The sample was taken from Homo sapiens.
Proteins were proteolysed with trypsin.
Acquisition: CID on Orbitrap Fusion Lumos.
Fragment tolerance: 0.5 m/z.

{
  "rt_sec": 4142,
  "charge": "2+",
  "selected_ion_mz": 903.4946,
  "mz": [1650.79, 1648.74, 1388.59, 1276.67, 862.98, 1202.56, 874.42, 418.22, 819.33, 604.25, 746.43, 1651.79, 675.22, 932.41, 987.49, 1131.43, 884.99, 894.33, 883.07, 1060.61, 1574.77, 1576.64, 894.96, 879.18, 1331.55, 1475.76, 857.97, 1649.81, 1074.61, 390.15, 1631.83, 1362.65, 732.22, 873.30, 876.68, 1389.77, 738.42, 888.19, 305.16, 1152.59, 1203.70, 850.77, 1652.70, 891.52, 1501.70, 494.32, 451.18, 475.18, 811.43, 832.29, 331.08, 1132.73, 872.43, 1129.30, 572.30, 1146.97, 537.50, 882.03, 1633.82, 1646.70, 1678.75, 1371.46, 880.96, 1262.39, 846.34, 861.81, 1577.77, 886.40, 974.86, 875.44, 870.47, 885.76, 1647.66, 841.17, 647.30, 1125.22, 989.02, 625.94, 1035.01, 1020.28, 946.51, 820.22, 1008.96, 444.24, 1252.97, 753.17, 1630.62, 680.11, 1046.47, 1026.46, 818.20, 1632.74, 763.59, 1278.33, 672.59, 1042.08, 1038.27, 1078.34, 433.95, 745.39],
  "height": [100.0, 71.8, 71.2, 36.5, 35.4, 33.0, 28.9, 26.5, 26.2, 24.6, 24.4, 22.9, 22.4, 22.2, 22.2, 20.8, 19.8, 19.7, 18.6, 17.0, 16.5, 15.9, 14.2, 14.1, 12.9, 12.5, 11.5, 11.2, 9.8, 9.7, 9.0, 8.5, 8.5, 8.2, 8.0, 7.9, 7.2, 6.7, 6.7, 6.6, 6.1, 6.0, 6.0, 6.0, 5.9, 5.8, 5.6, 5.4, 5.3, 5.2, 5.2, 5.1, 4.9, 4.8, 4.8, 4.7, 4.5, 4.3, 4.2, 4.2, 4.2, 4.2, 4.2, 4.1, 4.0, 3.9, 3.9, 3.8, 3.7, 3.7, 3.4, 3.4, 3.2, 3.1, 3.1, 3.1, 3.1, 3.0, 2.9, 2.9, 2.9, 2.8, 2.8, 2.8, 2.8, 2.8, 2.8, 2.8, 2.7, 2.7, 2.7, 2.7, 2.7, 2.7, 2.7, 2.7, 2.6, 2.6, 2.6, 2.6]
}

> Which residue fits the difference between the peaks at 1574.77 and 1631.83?
Difference 57.06, in line with glycine (G) (residue mass 57.02).

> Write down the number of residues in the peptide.
Residue count: 14.

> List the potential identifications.
[TMTpro]-LGEAAQLSC[Carbamidomethyl]QIVGR (almost certain)

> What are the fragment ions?
331.08 (y(3)); 390.15 (a(1)); 418.22 (b(1)); 444.24 (y(4)); 475.18 (b(2)); 572.30 (y(5)); 604.25 (b(3)); 647.30 (a(4)); 675.22 (b(4)); 732.22 (y(6)); 746.43 (b(5)); 819.33 (y(7)); 820.22 (y(7) isotope); 846.34 (a(6)); 874.42 (b(6)); 875.44 (b(6) isotope); 894.33 (precursor-H2O^2+); 932.41 (y(8)); 987.49 (b(7)); 1060.61 (y(9)); 1074.61 (b(8)); 1131.43 (y(10)); 1202.56 (y(11)); 1203.70 (y(11) isotope); 1331.55 (y(12)); 1362.65 (b(10)); 1388.59 (y(13)); 1389.77 (y(13) isotope); 1475.76 (b(11)); 1574.77 (b(12)); 1631.83 (b(13)); 1632.74 (b(13) isotope)

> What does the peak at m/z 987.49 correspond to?
m/z 987.49 is assigned as b(7), that is, the first 7 residues (LGEAAQL), charge 1+.

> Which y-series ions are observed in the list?
y3, y4, y5, y6, y7, y8, y9, y10, y11, y12 and y13.